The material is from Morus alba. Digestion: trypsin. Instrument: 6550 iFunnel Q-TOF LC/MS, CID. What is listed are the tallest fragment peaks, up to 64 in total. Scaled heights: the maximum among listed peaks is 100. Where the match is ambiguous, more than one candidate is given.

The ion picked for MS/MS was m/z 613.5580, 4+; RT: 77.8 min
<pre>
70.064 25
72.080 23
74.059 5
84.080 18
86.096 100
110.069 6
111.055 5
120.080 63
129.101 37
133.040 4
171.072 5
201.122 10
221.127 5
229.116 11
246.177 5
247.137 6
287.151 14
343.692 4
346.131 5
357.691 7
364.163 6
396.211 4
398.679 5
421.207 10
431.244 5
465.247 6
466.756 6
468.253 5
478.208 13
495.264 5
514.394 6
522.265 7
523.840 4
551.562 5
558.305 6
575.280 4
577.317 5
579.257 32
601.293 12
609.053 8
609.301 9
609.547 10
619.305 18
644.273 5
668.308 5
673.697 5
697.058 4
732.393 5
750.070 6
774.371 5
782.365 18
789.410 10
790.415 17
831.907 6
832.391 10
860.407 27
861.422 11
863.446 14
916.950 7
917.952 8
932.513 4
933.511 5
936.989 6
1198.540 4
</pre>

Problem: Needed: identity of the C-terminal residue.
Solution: Lysine, symbol K.

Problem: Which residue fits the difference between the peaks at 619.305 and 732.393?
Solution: Peak-to-peak difference 113.088; matches leucine or isoleucine (L/I), residue mass 113.084.

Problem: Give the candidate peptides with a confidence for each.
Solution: KYEPTIGVEVHPLDFFTNC(cam)GK
Reliability: 0.99
Could also be: n/a

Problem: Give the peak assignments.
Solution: 74.06 y1^2; 364.16 y3; 478.21 y4; 579.26 y5; 1198.54 y10; 668.31 y11^2; 782.37 y13^2; 831.91 y14^2; 860.41 y15^2; 916.95 y16^2; 421.21 b3; 619.31 b5; 732.39 b6; 789.41 b7; 863.45 b15^2; 936.99 b16^2; 129.10 y1-18; 601.29 b5-18; 357.69 b6-18^2; 609.05 precursor-18^4; 609.30 precursor-17^4; 201.12 internal VE-28; 229.12 internal VE; 465.25 internal VEVH; 70.06 imm. P; 72.08 imm. V; 84.08 imm. K-17; 86.10 imm. L/I; 110.07 imm. H; 120.08 imm. F; 609.55 precursor-17^4 isotope

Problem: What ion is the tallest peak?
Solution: The signal at m/z 86.096 corresponds to imm. L/I, namely the immonium ion of leucine or isoleucine.